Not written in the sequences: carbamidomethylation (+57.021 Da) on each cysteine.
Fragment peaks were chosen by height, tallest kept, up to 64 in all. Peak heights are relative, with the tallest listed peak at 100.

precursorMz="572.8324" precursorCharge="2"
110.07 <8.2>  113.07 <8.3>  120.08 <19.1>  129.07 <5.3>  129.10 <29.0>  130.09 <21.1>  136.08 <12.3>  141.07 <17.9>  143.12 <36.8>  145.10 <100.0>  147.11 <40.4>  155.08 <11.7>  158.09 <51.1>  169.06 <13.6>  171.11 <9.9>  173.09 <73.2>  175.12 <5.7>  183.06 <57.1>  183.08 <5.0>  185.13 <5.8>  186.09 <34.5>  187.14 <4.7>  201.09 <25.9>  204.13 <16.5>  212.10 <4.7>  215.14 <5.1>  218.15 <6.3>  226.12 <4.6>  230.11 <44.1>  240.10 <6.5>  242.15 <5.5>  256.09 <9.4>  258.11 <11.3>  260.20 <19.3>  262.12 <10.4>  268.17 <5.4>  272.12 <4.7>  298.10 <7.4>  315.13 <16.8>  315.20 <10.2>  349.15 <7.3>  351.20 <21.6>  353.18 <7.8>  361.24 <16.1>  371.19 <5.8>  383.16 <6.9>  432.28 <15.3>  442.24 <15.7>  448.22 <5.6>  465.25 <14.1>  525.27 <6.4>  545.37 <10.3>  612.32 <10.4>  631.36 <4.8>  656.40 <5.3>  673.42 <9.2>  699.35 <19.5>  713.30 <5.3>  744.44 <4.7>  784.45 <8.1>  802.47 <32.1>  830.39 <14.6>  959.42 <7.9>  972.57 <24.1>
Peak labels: 147.11 is y1 +K, 260.20 is y2 +I, 361.24 is y3 +T, 432.28 is y4 +A, 545.37 is y5 +L, 673.42 is y6 +Q, 802.47 is y7 +E, 972.57 is y9 +GI, 173.09 is b2 +TA, 230.11 is b3 +G, 129.10 is y1-H2O, 130.09 is y1-NH3, 656.40 is y6-NH3, 784.45 is y7-H2O, 155.08 is b2-H2O, 212.10 is b3-H2O, 145.10 is a2, 129.07 is internal AG, 143.12 is internal GI-CO, 171.11 is internal GI, 185.13 is internal LA, 187.14 is internal TI-CO, 215.14 is internal TI, 240.10 is internal EQ-H2O, 242.15 is internal QL, 258.11 is internal EQ, 353.18 is internal IEQ-H2O, 371.19 is internal IEQ
Candidate: TAGIEQLATIK (99%)
Mods: none | Monoisotopic mass: 1143.6499 Da | Precursor mass error: +0.3 ppm | Matched intensity: 53% | Bond coverage: 9 of 10 | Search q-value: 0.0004 | Measured neutral mass: 1143.650 Da | Order not fixed by the main ion series: T1-A2

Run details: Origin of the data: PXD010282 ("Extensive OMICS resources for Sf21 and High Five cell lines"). The study's record names Spodoptera frugiperda and Trichoplusia ni. Conditions of this sample: strain: Sf21; material: cells; extract: tryptic peptides, high pH reversed-phase prefractionated; method: MaxQuant Andromeda peak list, HCD FTMS. Proteins were digested with trypsin. Multiply charged fragments may be listed at their singly charged m/z, since the data were charge-deconvoluted.